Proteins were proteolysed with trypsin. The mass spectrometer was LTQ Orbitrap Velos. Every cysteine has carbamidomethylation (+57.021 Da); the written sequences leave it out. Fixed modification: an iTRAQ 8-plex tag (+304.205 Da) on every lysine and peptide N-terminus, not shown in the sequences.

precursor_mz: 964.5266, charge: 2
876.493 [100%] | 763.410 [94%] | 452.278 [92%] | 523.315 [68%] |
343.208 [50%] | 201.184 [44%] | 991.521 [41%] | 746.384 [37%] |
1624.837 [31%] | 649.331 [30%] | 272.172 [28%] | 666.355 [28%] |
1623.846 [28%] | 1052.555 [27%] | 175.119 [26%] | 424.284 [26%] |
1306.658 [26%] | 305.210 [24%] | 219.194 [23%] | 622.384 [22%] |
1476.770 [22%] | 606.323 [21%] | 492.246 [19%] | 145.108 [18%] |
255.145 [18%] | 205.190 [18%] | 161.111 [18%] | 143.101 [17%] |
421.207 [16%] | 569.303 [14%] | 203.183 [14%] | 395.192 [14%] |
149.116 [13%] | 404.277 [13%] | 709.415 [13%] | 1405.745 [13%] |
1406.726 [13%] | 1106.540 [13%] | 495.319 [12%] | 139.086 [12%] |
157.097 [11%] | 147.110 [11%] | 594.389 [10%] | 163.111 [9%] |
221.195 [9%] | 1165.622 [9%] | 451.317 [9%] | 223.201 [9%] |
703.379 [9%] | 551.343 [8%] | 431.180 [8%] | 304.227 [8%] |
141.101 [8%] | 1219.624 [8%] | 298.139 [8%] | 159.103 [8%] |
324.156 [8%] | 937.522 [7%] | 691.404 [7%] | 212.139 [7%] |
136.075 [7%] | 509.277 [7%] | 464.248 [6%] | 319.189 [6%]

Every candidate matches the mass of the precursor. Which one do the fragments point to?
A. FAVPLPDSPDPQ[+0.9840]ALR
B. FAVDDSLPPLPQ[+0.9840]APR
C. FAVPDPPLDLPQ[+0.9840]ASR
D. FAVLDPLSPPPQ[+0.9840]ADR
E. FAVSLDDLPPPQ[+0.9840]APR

(E)

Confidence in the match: 98%
Assigned peaks: 175.12 [y1]; 272.17 [y2]; 343.21 [y3]; 569.30 [y5]; 666.36 [y6]; 763.41 [y7]; 876.49 [y8]; 991.52 [y9]; 1106.54 [y10]; 1219.62 [y11]; 1306.66 [y12]; 1405.75 [y13]; 703.38 [y13++]; 1476.77 [y14]; 452.28 [b1]; 523.32 [b2]; 622.38 [b3]; 709.42 [b4]; 937.52 [b6]; 1052.56 [b7]; 1165.62 [b8]; 255.15 [y2-NH3]; 649.33 [y6-NH3]; 746.38 [y7-NH3]; 691.40 [b4-H2O]; 424.28 [a1]; 495.32 [a2]; 594.39 [a3]; 298.14 [internal PQ[+0.9840]A]; 324.16 [internal PPQ[+0.9840]]; 395.19 [internal PPQ[+0.9840]A]; 421.21 [internal PPPQ[+0.9840]]; 492.25 [internal PPPQ[+0.9840]A]; 305.21 [cleaved tag]